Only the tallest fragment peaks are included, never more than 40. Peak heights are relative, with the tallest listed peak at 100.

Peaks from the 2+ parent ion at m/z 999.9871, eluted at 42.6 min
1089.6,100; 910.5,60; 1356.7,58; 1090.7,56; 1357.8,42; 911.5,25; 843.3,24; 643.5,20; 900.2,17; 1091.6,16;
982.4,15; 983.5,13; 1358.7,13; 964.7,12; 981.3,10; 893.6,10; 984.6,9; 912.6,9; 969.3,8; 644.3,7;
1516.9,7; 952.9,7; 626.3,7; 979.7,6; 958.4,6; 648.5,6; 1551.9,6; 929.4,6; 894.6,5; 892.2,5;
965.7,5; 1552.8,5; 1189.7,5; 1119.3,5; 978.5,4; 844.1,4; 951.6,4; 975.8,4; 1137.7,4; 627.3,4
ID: AENPAC(+57.02)PAVPSSAVTVSGER - 90%
Formula: C82H135N25O31S; Calculated monoisotopic mass: 1997.9477 Da; Explained intensity: 74%; Cleavages seen: 8 of 19; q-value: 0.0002; Measured neutral mass: 1997.960 Da; Residues the ladder does not order: P4-A5, P7-V9, P10-V14, T15-V16, S17-R20
Fragment ions:
- b6-17, 626.3
- b6, 643.5
- b6+i, 644.3
- y6, 648.5
- y17^2, 843.3
- b9-17, 893.6
- b9-17+i, 894.6
- y18^2, 900.2
- b9, 910.5
- b9+i, 911.5
- y19^2, 964.7
- y11, 1089.6
- y11+i, 1090.7
- y14, 1356.7
- y14+i, 1357.8
- y15, 1516.9
- b16, 1551.9
- b16+i, 1552.8

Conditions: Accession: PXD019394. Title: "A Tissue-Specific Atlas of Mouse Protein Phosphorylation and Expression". Species of origin: Mus musculus. Experimental condition: run type: fraction series; material: brain; extract: whole proteome, in-gel tryptic digest; fraction: 2. Protease for the digest: trypsin. Fragmentation by CID; spectra measured on LTQ Orbitrap. Fragments were measured at unit resolution, so match them within 0.5 m/z.